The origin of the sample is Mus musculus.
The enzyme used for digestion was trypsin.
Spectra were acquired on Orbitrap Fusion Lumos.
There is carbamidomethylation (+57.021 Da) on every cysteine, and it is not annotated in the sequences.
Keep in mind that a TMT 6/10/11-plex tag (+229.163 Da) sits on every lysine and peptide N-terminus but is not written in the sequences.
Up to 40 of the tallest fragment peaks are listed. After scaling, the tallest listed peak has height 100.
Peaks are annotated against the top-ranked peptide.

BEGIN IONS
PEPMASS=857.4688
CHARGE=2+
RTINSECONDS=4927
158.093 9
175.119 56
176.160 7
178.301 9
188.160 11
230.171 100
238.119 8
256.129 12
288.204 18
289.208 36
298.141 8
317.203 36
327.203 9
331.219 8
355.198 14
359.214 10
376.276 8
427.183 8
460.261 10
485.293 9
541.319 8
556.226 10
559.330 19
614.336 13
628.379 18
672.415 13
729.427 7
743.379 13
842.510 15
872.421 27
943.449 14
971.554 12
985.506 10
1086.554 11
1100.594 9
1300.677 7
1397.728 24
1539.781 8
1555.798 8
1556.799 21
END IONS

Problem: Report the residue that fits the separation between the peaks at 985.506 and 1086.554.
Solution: Taking the difference yields 101.048, in agreement with threonine (T), residue mass 101.048.

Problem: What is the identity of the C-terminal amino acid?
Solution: Arginine (R)

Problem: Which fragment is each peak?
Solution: {"y1 +R": 175.119, "y6": 628.379, "y7 +T": 729.427, "y8 +L": 842.510, "y9 +E": 971.554, "y10 +E": 1100.594, "y12 +AE": 1300.677, "y13 +P": 1397.728, "b1 +S": 317.203, "b3 +PA": 485.293, "b4 +E": 614.336, "b5 +E": 743.379, "b6 +E": 872.421, "b7 +L": 985.506, "b8 +T": 1086.554, "y1-NH3": 158.093, "a1": 289.208, "int PSA-H2O": 238.119, "int PSA": 256.129, "int PAE": 298.141, "int PSAV": 355.198, "int PAEE": 427.183, "int PAEEE": 556.226, "intact tag": 230.171}

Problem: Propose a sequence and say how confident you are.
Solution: SPAEEELTPSAVVR (confident)

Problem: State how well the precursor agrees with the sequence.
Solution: Using the theoretical m/z of 857.4647, one obtains an error of +4.8 ppm.

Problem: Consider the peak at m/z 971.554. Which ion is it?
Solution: m/z 971.554, ion y9, the last 9 residues (ELTPSAVVR), charge 1+.